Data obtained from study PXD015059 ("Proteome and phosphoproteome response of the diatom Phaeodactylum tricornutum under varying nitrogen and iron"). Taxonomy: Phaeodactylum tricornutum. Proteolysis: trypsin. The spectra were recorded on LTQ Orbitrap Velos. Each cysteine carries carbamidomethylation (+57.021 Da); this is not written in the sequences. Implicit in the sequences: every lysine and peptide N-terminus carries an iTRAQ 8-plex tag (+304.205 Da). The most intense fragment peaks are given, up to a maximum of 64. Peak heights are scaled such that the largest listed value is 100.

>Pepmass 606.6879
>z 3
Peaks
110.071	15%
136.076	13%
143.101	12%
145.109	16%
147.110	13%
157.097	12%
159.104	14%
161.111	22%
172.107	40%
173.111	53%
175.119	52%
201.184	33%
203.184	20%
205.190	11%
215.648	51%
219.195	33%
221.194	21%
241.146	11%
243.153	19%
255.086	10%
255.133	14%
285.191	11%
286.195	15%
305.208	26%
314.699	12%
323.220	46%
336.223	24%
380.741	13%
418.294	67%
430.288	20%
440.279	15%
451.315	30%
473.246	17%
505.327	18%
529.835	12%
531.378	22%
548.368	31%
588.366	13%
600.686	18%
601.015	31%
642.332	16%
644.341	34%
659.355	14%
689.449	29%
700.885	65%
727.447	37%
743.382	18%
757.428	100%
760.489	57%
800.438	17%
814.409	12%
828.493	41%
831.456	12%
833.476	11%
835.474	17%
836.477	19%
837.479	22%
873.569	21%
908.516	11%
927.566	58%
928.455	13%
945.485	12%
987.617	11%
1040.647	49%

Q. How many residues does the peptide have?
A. Length: 15 residues.

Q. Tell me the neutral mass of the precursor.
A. 1817.042 Da, where the mass equals 3 times (m/z − 1.00728).

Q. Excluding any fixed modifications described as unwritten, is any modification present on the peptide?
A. Nope.

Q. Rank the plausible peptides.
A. LLTGALNATGGDVRR
How sure: 99%
Other contenders: none close

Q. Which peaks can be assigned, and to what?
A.
175.12,y1
215.65,y3^2
418.29,b1
430.29,y3
473.25,y9^2
531.38,b2
600.69,parent-H2O^3
601.02,parent-NH3^3
642.33,y6-NH3
644.34,y13^2
659.36,y6
689.45,b4
700.89,y14^2
743.38,y7-NH3
760.49,b5
814.41,y8-NH3
873.57,b6
928.46,y9-NH3
945.49,y9
987.62,b7
1040.65,b8-H2O

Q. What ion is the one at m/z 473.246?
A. The m/z 473.246 peak is y9^2, meaning the last 9 residues (NATGGDVRR), charge 2+.

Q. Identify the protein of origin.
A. ABC transporter domain-containing protein (PHATRDRAFT_51174, B7G8Y2), residues 419 to 433.